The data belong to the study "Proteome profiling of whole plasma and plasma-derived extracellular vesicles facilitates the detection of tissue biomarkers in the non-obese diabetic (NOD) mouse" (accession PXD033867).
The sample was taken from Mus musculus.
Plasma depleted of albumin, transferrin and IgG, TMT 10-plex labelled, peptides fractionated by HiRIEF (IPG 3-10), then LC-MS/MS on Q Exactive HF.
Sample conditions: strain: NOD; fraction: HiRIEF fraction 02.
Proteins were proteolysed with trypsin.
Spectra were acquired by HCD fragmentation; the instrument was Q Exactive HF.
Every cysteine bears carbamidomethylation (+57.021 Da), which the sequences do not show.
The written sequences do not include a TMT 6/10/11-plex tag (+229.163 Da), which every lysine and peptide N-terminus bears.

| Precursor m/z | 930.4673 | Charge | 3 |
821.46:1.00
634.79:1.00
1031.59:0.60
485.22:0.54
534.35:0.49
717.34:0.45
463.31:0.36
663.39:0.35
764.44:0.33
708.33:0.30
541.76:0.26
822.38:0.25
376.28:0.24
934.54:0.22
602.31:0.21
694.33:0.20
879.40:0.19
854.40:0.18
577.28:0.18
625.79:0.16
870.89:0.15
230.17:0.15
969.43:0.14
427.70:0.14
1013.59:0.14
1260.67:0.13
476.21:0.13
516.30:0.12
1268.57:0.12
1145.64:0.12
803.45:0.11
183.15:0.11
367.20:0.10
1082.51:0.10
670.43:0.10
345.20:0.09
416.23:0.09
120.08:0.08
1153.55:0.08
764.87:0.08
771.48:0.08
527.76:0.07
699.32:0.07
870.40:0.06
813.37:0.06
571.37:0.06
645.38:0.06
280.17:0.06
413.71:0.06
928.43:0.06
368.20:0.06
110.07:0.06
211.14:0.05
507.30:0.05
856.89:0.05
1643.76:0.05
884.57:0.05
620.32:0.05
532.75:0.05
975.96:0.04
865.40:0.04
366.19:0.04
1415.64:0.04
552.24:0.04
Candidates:
  DAWN(deam)HDLADFLDNPLGTEASK via the M+1 peak (90%)
Monoisotopic mass: 2787.3757 Da | Intensity explained: 88% | From protein: Receptor-type tyrosine-protein phosphatase gamma (Ptprg, Q05909) | Position in protein: 324-344 | Protein's organism: Mus musculus | Observed mass: 2788.380 Da (M+1 peak)
Peak labels: y1 376.28, y2 463.31, y3 534.35, y4 663.39, y5 764.44, y6 821.46, y7 934.54, y8 1031.59, y8^2 516.30, y9 1145.64, y10 1260.67, b1 345.20, b2 416.23, b3 602.31, b4 717.34, b5 854.40, b5^2 427.70, b6 969.43, b6^2 485.22, b7 1082.51, b7^2 541.76, b8 1153.55, b8^2 577.28, b9 1268.57, b9^2 634.79, b10 1415.64, b10^2 708.33, b11^2 764.87, b12 1643.76, b12^2 822.38, b13^2 879.40, y4-H2O 645.38, y6-H2O 803.45, y8-H2O^2 507.30, b6-H2O^2 476.21, b7-H2O^2 532.75, b9-H2O^2 625.79, b12-H2O^2 813.37, b13-H2O^2 870.40, b13-NH3^2 870.89, b15-NH3^2 975.96, PL-CO internal 183.15, PL internal 211.14, imm H 110.07, imm F 120.08, whole tag 230.17